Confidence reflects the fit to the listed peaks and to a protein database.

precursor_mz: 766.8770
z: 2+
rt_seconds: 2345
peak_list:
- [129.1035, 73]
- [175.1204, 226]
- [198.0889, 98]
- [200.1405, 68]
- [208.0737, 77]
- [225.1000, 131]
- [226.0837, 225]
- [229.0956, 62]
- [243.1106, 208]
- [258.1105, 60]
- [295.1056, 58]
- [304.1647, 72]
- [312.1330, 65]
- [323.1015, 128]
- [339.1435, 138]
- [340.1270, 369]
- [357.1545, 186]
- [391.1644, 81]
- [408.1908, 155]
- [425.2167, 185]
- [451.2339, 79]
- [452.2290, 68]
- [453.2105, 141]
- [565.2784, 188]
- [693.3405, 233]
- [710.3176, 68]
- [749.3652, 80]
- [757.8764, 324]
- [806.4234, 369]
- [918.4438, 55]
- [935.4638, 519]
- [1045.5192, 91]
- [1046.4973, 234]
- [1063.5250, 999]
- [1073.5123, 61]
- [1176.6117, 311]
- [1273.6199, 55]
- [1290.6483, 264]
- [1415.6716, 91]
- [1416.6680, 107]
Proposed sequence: QNNIQELQNFER
Confidence in the match: 0.99
Chemical formula: C64H101N21O23
Calculated monoisotopic mass: 1531.7379 Da
Explained intensity: 82%
Neutral mass: 1531.739 Da
Fragment assignments:
175.1204,y1
304.1647,y2
451.2339,y3
565.2784,y4
693.3405,y5
806.4234,y6
935.4638,y7
1063.5250,y8
1176.6117,y9
1290.6483,y10
243.1106,b2
357.1545,b3
918.4438,y7-NH3
1045.5192,y8-H2O
1046.4973,y8-NH3
1273.6199,y10-NH3
225.1000,b2-H2O
226.0837,b2-NH3
339.1435,b3-H2O
340.1270,b3-NH3
452.2290,b4-H2O
453.2105,b4-NH3
710.3176,b6-NH3
757.8764,parent-H2O 2+
229.0956,int(NN)
258.1105,int(QE)
391.1644,int(NFE)

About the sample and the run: Protein cleavage by trypsin. Fragmentation: HCD; instrument: Orbitrap Exploris 480.